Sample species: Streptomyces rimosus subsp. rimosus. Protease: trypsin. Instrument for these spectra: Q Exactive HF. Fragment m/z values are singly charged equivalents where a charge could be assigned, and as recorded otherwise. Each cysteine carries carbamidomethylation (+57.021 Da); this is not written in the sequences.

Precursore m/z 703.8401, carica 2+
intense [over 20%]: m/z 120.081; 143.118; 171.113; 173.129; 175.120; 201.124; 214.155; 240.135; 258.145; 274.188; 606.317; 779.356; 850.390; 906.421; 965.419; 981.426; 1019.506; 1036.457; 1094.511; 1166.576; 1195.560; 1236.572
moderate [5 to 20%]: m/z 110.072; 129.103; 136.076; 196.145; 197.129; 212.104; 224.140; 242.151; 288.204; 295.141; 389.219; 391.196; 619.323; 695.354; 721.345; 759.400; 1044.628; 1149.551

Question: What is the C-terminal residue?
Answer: R, that is, arginine.

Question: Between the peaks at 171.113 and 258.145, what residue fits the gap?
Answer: Spacing 87.032 -> serine (S), residue mass 87.032.

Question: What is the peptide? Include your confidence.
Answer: GISIADACAMEIR
ID confidence: 0.99

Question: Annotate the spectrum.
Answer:
y1 +R 175.120
y2 +I 288.204
y5 +AME 619.323
y6 +C 779.356
y7 +A 850.390
y8 +D 965.419
y9 +A 1036.457
y10 +I 1149.551
y11 +S 1236.572
b2 +GI 171.113
b3 +S 258.145
b3-H2O 240.135
a2 143.118
int. IS-CO 173.129
int. IS 201.124

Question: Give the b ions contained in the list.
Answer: b2 and b3.